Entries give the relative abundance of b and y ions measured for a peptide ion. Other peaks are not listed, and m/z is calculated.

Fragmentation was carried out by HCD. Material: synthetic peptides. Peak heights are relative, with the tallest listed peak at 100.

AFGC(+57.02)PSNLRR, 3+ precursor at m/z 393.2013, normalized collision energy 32
175.119 21 [y1]
219.113 7 [b2]
276.134 5 [b3]
323.193 2 [y5(2+)]
371.720 51 [y6(2+)]
451.735 15 [y7(2+)]
480.246 100 [y8(2+)]
553.780 18 [y9(2+)]
558.347 1 [y4]
645.379 3 [y5]
742.432 11 [y6]

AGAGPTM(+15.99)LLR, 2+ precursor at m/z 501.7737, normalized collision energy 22
129.066 11 [b2]
175.119 16 [y1]
200.103 20 [b3]
257.124 37 [b4]
288.203 9 [y2]
354.177 2 [b5]
373.715 49 [y6(2+)]
401.287 8 [y3]
402.226 100 [y7(2+)]
437.744 90 [y8(2+)]
455.225 2 [b6]
466.255 42 [y9(2+)]
548.323 5 [y4]
602.260 3 [b7]
649.370 5 [y5]
715.344 3 [b8]
746.423 53 [y6]
803.444 36 [y7]
828.428 7 [b9]
874.482 5 [y8]
931.503 2 [y9]

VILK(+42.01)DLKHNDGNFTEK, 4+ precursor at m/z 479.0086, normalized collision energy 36
147.113 100 [y1]
213.160 50 [b2]
276.155 39 [y2]
377.203 67 [y3]
524.271 44 [y4]
529.930 14 [y13(3+)]
531.236 50 [y9(2+)]
567.625 21 [y14(3+)]
595.283 23 [y10(2+)]
638.314 17 [y5]
651.826 22 [y11(2+)]
695.336 71 [y6]
709.339 73 [y12(2+)]
794.392 92 [y13(2+)]
810.363 34 [y7]
850.934 30 [y14(2+)]
924.406 64 [y8]
1061.465 74 [y9]
1189.560 6 [y10]

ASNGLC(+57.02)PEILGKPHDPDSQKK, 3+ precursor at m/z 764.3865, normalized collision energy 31
147.113 6 [y1]
159.076 9 [b2]
273.119 2 [b3]
275.208 9 [y2]
330.141 23 [b4]
403.266 2 [y3]
409.206 2 [y7(2+)]
443.225 12 [b5]
477.736 3 [y8(2+)]
490.298 22 [y4]
526.262 15 [y9(2+)]
603.255 5 [b6]
618.820 7 [y11(2+)]
675.362 16 [y12(2+)]
702.378 92 [y6]
731.904 15 [y13(2+)]
796.426 7 [y14(2+)]
817.405 15 [y7]
844.952 100 [y15(2+)]
924.967 63 [y16(2+)]
954.464 6 [y8]
981.509 11 [y17(2+)]
1010.020 16 [y18(2+)]
1051.517 76 [y9]
1055.519 2 [b10]
1067.042 5 [y19(2+)]
1073.023 3 [b20(2+)]
1110.557 3 [y20(2+)]
1179.612 5 [y10]
1236.633 25 [y11]
1349.717 14 [y12]
1462.801 3 [y13]
1688.897 6 [y15]

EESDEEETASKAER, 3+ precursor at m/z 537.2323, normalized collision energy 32
175.119 23 [y1]
259.092 22 [b2]
331.185 12 [y6(2+)]
375.199 23 [y3]
381.709 26 [y7(2+)]
446.230 33 [y8(2+)]
503.294 14 [y4]
510.751 56 [y9(2+)]
575.273 70 [y10(2+)]
590.326 27 [y5]
632.786 56 [y11(2+)]
661.363 31 [y6]
676.302 100 [y12(2+)]
762.410 43 [y7]
891.453 14 [y8]
1020.496 10 [y9]

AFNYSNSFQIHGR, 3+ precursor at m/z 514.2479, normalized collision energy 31
175.119 59 [y1]
219.113 99 [b2]
232.140 71 [y2]
333.156 24 [b3]
369.199 100 [y3]
379.209 16 [y6(2+)]
422.725 29 [y7(2+)]
479.746 42 [y8(2+)]
482.283 67 [y4]
523.262 95 [y9(2+)]
604.794 73 [y10(2+)]
610.342 75 [y5]
661.815 53 [y11(2+)]
757.410 63 [y6]
844.442 64 [y7]
958.485 42 [y8]
1045.517 69 [y9]

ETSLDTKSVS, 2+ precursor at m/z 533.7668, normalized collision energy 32
106.050 56 [y1]
205.118 8 [y2]
231.098 26 [b2]
318.130 7 [b3]
420.245 33 [y4]
521.293 44 [y5]
636.320 100 [y6]
647.288 5 [b6]
749.404 26 [y7]
836.436 51 [y8]
862.415 18 [b8]